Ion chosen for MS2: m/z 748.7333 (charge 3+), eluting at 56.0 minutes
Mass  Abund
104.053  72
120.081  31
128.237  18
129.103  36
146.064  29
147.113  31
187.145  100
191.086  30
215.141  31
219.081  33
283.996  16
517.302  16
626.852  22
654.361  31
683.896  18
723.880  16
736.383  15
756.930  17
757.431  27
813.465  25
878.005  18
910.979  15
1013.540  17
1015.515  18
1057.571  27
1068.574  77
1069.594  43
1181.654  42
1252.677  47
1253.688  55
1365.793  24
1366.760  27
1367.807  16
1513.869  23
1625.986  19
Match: MSGNTQLFIAISDLVHELQK 99%
Modifications: none; Elemental formula: C99H162N26O31S; Theoretical neutral mass: 2243.1620 Da; Precursor error: +7.2 ppm; Explained intensity: 57%; Cleavages seen: 10 of 19; Measured neutral mass: 2243.178 Da; Stretches of unproven order: M1-S2, G3-Q6, S12-V15, E17-Q19
Marked peaks: 104.053 -> imm. M, 120.081 -> imm. F, 129.103 -> y1-H2O, 147.113 -> y1, 191.086 -> a2, 219.081 -> b2, 517.302 -> y4, 626.852 -> y11++, 654.361 -> y5, 756.930 -> y13++, 757.431 -> y13++ isotope, 813.465 -> y14++, 1068.574 -> y9, 1181.654 -> y10, 1252.677 -> y11, 1253.688 -> y11 isotope, 1365.793 -> y12

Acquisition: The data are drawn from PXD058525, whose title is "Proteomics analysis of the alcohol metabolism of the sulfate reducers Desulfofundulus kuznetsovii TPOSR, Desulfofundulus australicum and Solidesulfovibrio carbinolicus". The sample: material: cells; genotype: wild type; treatment: electron donor: methanol; dose: 20 mM; medium: sulfate basal medium with cobalt and vitamin B12; time: mid-exponential phase. Digestion enzyme: trypsin. Tandem mass spectra were obtained on Orbitrap Exploris 480 by means of HCD fragmentation.